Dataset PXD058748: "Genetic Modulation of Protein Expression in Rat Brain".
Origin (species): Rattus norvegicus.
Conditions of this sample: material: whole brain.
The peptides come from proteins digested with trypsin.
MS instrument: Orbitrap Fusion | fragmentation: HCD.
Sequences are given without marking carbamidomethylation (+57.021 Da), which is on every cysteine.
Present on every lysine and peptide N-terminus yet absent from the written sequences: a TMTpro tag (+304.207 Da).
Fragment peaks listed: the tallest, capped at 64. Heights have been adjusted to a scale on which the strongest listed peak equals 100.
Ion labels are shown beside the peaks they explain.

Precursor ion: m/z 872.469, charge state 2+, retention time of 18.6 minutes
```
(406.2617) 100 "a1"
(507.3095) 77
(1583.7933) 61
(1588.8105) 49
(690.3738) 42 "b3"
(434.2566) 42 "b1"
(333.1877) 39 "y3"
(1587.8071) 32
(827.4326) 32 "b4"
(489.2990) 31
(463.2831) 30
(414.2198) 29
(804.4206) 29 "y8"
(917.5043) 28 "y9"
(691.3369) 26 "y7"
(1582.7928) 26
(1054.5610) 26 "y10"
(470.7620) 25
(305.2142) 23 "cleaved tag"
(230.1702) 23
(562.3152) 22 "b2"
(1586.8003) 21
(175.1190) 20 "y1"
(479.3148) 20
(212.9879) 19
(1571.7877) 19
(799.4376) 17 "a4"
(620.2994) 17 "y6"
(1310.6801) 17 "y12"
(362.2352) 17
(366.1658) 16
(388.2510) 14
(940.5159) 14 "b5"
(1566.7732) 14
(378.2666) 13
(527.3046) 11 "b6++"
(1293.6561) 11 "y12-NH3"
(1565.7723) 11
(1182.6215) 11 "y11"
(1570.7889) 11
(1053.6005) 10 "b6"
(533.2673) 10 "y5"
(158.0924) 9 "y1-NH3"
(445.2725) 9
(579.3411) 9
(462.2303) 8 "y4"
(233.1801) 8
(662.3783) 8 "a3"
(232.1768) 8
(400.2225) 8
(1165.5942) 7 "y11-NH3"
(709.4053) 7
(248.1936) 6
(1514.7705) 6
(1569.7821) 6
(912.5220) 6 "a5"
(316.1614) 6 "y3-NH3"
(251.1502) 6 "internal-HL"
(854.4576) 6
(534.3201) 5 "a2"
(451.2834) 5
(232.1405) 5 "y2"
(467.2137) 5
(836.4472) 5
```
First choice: EQQHLLASAETGR [99%]
Mods: only the fixed ones | Formula: C67[13C]7H123N21[15N]2O25 | Monoisotopic mass: 1742.9236 Da | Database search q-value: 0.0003 | Protein match: Spectrin beta chain, non-erythrocytic 2 (Sptbn2, Q9QWN8) | Residues: 659-671 | Precursor neutral mass: 1742.923 Da | Order taken from the database: none